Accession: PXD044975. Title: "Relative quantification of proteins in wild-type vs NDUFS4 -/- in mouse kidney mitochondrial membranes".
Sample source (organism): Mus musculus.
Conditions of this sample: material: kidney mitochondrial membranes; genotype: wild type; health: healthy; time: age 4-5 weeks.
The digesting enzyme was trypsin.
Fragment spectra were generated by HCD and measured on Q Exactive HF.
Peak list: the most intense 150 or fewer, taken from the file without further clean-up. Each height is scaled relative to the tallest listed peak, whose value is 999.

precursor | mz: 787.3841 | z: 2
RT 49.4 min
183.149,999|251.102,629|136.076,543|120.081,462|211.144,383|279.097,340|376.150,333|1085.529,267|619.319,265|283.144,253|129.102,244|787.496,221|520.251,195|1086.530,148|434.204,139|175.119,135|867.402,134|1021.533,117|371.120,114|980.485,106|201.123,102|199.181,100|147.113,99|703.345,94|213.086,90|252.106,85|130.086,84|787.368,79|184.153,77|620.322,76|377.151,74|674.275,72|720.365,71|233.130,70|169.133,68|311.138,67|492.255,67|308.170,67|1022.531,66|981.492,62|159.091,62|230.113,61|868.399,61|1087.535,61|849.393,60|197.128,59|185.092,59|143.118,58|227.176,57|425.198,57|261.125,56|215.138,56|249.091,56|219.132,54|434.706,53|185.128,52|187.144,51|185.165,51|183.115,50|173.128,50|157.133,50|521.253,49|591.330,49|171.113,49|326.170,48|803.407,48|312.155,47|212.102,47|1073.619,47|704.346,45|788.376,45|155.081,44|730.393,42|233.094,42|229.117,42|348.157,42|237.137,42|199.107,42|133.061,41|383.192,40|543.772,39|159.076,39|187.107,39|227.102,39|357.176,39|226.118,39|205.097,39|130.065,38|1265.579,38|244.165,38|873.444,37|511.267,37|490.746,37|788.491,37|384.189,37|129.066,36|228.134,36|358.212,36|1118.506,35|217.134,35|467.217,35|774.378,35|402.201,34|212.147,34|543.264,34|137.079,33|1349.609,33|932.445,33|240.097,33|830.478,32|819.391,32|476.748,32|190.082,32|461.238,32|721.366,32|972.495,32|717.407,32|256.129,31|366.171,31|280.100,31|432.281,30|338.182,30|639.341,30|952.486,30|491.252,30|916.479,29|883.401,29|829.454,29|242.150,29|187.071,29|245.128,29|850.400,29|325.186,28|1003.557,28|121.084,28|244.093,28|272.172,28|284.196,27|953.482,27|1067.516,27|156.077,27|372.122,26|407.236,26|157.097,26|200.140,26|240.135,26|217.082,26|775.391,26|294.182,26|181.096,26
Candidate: DYPLPDVAHVTM[Oxidation]LS (confidence 0.99)
Modified residues: oxidation on M12
Molecular formula: C70H108N16O23S
Calculated mass: 1572.7494 Da
Precursor mass error: +2.7 ppm
From protein: Cytochrome c oxidase subunit 4 isoform 1, mitochondrial (Cox4i1, P19783)
Residues: 43-56
Measured neutral mass: 1572.754 Da
Specificity: one end was not made by the enzyme
Order taken from the database: D1-Y2, P5-D6, H9-V10, L13-S14
Identified fragments:
251.10	a2
136.08	imm. Y
279.10	b2
376.15	b3
1085.53	y10
619.32	internal PDVAHV
520.25	internal PDVAH
1086.53	y10 M+1
1021.53	y10-CH4SO
201.12	y2-H2O
703.35	y6
252.11	a2 M+1
620.32	internal PDVAHV M+1
377.15	b3 M+1
308.17	internal VAH
1022.53	y10-CH4SO M+1
1087.54	y10 M+2
219.13	y2
521.25	internal PDVAH M+1
326.17	internal LPD
312.16	internal PDV
704.35	y6 M+1
348.16	a3
383.19	internal PDVA
873.44	y8
511.27	y10-CH4SO(2+)
467.22	y4
774.38	y7
543.26	y10(2+)
137.08	imm. Y M+1
366.17	y3
280.10	b2 M+1
338.18	internal HVT
639.34	y12-H2O(2+)
1067.52	y10-H2O